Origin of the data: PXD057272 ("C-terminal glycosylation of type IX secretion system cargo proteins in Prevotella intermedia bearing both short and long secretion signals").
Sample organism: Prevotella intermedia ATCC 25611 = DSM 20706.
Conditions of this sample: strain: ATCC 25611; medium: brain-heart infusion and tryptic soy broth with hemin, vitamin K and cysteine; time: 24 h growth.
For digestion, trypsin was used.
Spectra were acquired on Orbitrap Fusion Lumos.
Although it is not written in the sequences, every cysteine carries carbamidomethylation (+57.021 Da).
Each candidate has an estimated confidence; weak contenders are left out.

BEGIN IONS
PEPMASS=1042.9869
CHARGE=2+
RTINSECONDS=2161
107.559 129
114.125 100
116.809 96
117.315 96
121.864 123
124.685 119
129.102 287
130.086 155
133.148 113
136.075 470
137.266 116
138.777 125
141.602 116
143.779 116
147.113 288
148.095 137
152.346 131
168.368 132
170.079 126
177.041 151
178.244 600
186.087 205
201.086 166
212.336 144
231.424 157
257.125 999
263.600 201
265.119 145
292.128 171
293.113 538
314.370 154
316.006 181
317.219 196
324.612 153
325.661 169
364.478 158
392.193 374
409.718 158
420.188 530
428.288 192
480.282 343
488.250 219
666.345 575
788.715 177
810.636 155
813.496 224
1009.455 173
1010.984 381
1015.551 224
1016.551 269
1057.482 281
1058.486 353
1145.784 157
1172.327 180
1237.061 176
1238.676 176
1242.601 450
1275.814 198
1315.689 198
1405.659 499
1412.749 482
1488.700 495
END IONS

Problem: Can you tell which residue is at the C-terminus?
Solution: Lysine, K.

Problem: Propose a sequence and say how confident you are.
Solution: AGQYIM(ox)YGKFEDGEYGIK
Match probability: 99%

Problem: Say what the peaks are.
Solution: {"129.102": "y1-H2O", "130.086": "y1-NH3", "136.075": "immonium Y", "147.113": "y1", "257.125": "b3", "317.219": "y3", "392.193": "a4", "420.188": "b4", "480.282": "y4", "666.345": "y6", "1010.984": "precursor-CH4SO++", "1057.482": "y9", "1058.486": "y9 iso1", "1242.601": "y11", "1405.659": "y12", "1488.700": "y13-CH4SO"}

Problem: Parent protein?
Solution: Lipocalin-like domain-containing protein (CTI16_01315, A0AAJ3V987), residues 120 to 137 (not unique: other genes encoding it, 8).

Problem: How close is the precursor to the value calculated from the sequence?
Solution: The theoretical m/z is 1042.9853, which gives an error of +1.5 ppm.

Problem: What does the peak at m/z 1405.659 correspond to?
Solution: m/z 1405.659 corresponds to y12, i.e. the last 12 residues (YGKFEDGEYGIK), charge 1+.

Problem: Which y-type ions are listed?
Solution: y1, y3, y4, y6, y9, y11 and y12.